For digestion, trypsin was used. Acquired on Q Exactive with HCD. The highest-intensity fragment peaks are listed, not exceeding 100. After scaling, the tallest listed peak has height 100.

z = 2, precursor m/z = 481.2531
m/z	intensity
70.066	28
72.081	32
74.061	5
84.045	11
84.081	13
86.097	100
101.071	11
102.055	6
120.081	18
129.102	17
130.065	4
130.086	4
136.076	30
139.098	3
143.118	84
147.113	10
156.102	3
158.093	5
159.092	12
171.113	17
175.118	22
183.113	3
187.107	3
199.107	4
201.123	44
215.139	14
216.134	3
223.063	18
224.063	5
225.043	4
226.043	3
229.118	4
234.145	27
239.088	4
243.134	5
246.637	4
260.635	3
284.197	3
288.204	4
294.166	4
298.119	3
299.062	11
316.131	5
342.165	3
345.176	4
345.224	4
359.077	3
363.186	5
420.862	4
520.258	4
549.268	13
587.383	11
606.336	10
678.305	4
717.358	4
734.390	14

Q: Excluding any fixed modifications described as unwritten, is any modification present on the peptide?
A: Nope.

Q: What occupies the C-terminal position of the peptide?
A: Lysine [K].

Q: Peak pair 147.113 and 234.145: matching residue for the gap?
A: Observed 87.032, residue mass 87.032, matched to serine (S).

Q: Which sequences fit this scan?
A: GLLEWESK (99%)

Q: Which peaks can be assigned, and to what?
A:
* 84.045 = E-18 immonium
* 84.081 = K-17 immonium
* 86.097 = L/I immonium
* 102.055 = E immonium
* 129.102 = y1-18
* 130.086 = y1-17
* 143.118 = a2
* 147.113 = y1
* 159.092 = W immonium
* 171.113 = b2
* 215.139 = internal-LE-28
* 216.134 = y2-18
* 234.145 = y2
* 243.134 = internal-LE
* 284.197 = b3
* 298.119 = internal-EW-18
* 316.131 = internal-EW
* 345.176 = y3-18
* 363.186 = y3
* 549.268 = y4
* 678.305 = y5

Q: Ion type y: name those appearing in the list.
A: y1, y2, y3, y4 and y5.

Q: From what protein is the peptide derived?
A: Heterogeneous nuclear ribonucleoprotein L (HNRNPL, P14866), residues 545 to 552.

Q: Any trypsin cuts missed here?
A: The peptide contains none.